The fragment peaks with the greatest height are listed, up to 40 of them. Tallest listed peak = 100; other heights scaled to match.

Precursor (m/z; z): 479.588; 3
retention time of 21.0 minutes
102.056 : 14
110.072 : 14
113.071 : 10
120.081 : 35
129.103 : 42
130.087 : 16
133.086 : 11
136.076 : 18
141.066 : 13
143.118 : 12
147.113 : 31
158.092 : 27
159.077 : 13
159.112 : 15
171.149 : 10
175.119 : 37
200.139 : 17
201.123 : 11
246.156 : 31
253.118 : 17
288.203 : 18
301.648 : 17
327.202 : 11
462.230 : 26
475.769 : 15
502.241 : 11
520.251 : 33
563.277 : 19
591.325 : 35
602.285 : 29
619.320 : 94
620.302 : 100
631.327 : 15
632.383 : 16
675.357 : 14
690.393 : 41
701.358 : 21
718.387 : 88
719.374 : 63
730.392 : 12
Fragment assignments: immonium E = 102.056 | immonium F = 120.081 | int. GT-H2O = 141.066 | y1-NH3+ = 158.092 | int. GT = 159.077 | y1+ = 175.119 | y2+ = 246.156 | b5-NH3++ = 301.648 | y4+ = 462.230 | b4-H2O+ = 502.241 | b4+ = 520.251 | y5+ = 563.277 | a5+ = 591.325 | b5+ = 619.320 | y6+ = 620.302 | a6+ = 690.393 | b6-NH3+ = 701.358 | b6+ = 718.387 | y7+ = 719.374
Leading candidate: RFESVVVGTSEAR (0.99)
Modified residues: none | Intensity explained: 67% | Bonds covered: 8 of 12 | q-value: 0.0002 | Protein: TonB dependent receptor (MXAN_5023, Q1D2E5) | Protein positions: 108-120 | Protein's organism: Myxococcus xanthus | Precursor neutral mass: 1435.742 Da | Order not fixed by the main ion series: R1-S4, S10-E11

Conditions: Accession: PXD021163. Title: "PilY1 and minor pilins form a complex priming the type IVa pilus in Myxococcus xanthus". Sample from Myxococcus xanthus DK 1622. Sample conditions: strain: DK1622 derivative. Digestion protease: trypsin. Source instrument: Q Exactive.